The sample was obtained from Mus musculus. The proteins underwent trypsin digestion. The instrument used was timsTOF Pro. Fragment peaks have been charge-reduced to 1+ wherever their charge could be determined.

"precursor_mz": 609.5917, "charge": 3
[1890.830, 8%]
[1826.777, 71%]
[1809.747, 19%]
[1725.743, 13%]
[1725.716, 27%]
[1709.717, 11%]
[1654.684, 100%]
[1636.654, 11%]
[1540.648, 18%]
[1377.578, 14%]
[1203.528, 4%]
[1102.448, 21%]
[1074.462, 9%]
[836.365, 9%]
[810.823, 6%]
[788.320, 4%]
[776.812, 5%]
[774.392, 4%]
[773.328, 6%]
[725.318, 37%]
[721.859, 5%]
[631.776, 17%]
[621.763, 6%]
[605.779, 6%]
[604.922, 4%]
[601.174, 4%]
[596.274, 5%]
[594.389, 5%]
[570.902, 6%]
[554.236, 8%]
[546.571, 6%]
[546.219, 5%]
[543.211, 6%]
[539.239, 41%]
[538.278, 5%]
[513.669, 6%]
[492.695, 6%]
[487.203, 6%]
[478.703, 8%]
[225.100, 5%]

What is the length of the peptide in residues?
14 amino acid residues.

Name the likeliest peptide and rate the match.
TANYDRDHEWGFC[Carbamidomethyl]R
Estimated probability: 99%

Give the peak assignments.
478.703 = b8-NH3(2+), 487.203 = b8(2+), 539.239 = y4, 543.211 = b9-NH3(2+), 631.776 = y9(2+), 725.318 = y5, 836.365 = b7, 1074.462 = a9, 1102.448 = b9, 1377.578 = y10, 1540.648 = y11, 1636.654 = y12-H2O, 1654.684 = y12, 1725.716 = y13

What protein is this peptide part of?
Cation-independent mannose-6-phosphate receptor (Igf2r, Q07113), residues 1923 to 1936.

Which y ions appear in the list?
y4, y5, y9, y10, y11, y12 and y13.

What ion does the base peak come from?
m/z 1654.684 is labelled y12, which refers to the last 12 residues (NYDRDHEWGFCR), charge 1+.

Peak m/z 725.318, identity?
For m/z 725.318, the assignment is y5: the last 5 residues (WGFCR), charge 1+.